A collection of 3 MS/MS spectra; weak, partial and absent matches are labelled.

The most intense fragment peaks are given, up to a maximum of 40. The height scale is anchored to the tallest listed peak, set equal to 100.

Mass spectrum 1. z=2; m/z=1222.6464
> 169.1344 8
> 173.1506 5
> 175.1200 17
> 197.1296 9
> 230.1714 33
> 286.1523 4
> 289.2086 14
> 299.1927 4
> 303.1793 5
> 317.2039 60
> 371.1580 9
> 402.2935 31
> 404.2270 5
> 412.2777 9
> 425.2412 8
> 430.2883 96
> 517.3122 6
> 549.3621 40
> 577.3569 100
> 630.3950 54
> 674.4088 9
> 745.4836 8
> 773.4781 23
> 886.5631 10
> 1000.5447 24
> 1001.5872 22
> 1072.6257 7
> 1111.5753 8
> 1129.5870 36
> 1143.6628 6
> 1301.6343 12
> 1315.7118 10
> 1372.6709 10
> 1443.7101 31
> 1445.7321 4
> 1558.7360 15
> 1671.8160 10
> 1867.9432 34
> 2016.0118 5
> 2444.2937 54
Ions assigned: b(3) (577.36) | b(2) (430.29) | b(1) (317.20) | y(5) (630.40) | precursor (2444.29) | a(3) (549.36) | y(10) (1129.59) | y(18) (1867.94) | tag ion (230.17) | y(14) (1443.71) | a(2) (402.29) | y(9) (1000.54) | b(5) (773.48) | b(7) (1001.59) | y(1) (175.12) | y(15) (1558.74) | a(1) (289.21) | y(12) (1301.63) | b(6) (886.56) | y(16) (1671.82) | b(11) (1315.71) | y(13) (1372.67) | int. PV (197.13) | b(2)-H2O (412.28) | int. PSAD (371.16) | b(4) (674.41) | a(5) (745.48) | int. PVID (425.24) | int. PV-CO (169.13) | y(10)-H2O (1111.58) | b(8) (1072.63) | y(4) (517.31) | b(9) (1143.66) | y(3) (404.23) | y(2) (303.18) | y(2)-NH3 (286.15)
Proposed sequence: (+229.16)-SLFPVIDAAGDEPSADLLTQR (tentative); or (+229.16)-SIFPVIDAAGDEPSADLLTQR (tentative)
The I/L forms fit the peaks equally well.

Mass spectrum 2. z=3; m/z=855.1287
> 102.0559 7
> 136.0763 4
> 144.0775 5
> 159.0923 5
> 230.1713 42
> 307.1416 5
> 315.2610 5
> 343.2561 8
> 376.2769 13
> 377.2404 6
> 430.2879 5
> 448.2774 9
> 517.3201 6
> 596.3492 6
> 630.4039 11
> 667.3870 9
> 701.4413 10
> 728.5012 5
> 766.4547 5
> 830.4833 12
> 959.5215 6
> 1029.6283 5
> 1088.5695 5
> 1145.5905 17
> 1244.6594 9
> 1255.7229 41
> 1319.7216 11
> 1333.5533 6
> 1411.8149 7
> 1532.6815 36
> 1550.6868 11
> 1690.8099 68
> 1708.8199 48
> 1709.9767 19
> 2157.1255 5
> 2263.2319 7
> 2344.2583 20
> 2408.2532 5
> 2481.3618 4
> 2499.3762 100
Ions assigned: tag ion (230.17) | y(9)-CH4SO (1255.72) | b(9) (1145.59) | y(1) (376.28) | b(6) (830.48) | y(9) (1319.72) | b(4) (630.40) | b(5) (701.44) | b(10) (1244.66) | b(1) (343.26) | imm E (102.06) | y(11)-CH4SO (1411.81) | b(3) (517.32) | b(7) (959.52) | b(2) (430.29) | a(1) (315.26) | y(7)-CH4SO (1029.63) | b(8) (1088.57) | y(18)-CH4SO (2157.13) | y(4)-CH4SO (728.50)
Proposed sequence: (+229.16)-LSSIAEEEGVPEATEM(+15.99)IRK(+229.16) (firm)
Share of listed intensity explained: 38%

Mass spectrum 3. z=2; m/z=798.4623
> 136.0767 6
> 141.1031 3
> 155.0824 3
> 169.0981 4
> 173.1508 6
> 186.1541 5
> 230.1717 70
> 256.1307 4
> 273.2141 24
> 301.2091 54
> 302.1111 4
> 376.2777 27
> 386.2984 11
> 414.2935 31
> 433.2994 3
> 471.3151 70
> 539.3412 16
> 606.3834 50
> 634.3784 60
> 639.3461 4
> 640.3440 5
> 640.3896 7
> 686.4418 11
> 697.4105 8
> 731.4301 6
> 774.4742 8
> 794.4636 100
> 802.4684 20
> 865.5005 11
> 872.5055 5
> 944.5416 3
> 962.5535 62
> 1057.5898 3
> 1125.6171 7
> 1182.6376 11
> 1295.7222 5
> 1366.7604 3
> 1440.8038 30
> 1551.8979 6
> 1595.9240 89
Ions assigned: y(5) (794.46) | precursor (1595.92) | tag ion (230.17) | b(3) (471.32) | y(7) (962.55) | b(4) (634.38) | b(1) (301.21) | a(4) (606.38) | b(2) (414.29) | y(1) (376.28) | a(1) (273.21) | b(6) (802.47) | y(2) (539.34) | y(6) (865.50) | y(9) (1182.64) | a(2) (386.30) | y(4) (697.41) | a(6) (774.47) | y(3) (640.39) | y(8) (1125.62) | b(5) (731.43) | imm Y (136.08) | y(10) (1295.72) | int. PA (169.10) | int. PGT (256.13) | int. PA-CO (141.10) | y(7)-H2O (944.54) | b(9) (1057.59) | int. PG (155.08)
Proposed sequence: (+229.16)-ALGYPAPGTYK(+229.16) (firm)
Share of listed intensity explained: 90%

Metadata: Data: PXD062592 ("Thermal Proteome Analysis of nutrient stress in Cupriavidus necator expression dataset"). Derived from Cupriavidus necator H16. Digested with trypsin. Spectra from Q Exactive. Multiply charged fragments may be listed at their singly charged m/z, since the data were charge-deconvoluted.